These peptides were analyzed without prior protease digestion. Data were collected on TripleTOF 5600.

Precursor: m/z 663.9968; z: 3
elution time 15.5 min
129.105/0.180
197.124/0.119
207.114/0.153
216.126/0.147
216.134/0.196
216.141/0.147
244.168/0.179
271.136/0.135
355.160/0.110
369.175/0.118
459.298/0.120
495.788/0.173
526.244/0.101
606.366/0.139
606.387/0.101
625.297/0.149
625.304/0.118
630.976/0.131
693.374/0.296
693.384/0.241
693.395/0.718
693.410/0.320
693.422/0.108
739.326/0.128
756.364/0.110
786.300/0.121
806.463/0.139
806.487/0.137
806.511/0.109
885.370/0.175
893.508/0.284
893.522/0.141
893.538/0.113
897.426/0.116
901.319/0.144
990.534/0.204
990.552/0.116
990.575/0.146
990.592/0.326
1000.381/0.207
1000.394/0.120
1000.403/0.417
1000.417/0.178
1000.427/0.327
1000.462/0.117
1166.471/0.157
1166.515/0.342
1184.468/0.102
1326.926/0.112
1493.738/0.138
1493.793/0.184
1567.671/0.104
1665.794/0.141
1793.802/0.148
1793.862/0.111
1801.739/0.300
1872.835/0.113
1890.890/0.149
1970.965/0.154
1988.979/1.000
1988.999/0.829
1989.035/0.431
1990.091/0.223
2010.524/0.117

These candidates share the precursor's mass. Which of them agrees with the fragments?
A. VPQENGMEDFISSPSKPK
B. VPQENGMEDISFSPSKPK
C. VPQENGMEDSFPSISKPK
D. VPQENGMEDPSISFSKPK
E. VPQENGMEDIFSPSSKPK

Choice D, VPQENGMEDPSISFSKPK.

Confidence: 0.99
Labelled peaks:
- y1-H2O, 129.105
- b2, 197.124
- y2, 244.168
- int PQE, 355.160
- y4, 459.298
- y9++, 495.788
- y5, 606.366
- b6, 625.297
- y17+++, 630.976
- y6, 693.395
- b7-NH3, 739.326
- b7, 756.364
- y7, 806.487
- b8, 885.370
- y8, 893.508
- y16++, 897.426
- y9, 990.552
- b9, 1000.403
- b11-H2O, 1166.471
- b11, 1184.468
- y15, 1665.794
- y16, 1793.862
- y17-H2O, 1872.835
- y17, 1890.890